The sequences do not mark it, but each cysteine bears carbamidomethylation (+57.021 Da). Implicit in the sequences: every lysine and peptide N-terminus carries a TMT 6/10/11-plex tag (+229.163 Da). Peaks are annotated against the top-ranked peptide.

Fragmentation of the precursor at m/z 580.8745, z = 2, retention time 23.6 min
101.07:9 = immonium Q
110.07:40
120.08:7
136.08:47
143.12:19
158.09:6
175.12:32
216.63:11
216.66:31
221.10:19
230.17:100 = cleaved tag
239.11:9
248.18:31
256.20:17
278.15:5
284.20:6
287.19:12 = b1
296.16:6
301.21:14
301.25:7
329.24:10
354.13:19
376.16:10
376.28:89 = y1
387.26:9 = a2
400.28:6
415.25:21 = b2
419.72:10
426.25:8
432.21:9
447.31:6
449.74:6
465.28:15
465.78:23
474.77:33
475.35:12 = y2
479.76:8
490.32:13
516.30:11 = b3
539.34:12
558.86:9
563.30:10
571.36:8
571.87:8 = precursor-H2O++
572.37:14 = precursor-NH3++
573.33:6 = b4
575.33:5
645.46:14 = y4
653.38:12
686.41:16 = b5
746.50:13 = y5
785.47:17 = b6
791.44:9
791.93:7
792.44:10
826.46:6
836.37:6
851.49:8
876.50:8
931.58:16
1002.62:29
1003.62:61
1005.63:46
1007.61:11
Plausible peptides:
#1 GQTGLVK - confident
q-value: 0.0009

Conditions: Sample origin: Rattus norvegicus. The sample: material: adenohypophysis; multiplexed conditions: negative control and GnRH (gonadorelin) treated. Proteins were cut into peptides with trypsin. The spectra come from Q Exactive HF, and fragmentation was by HCD.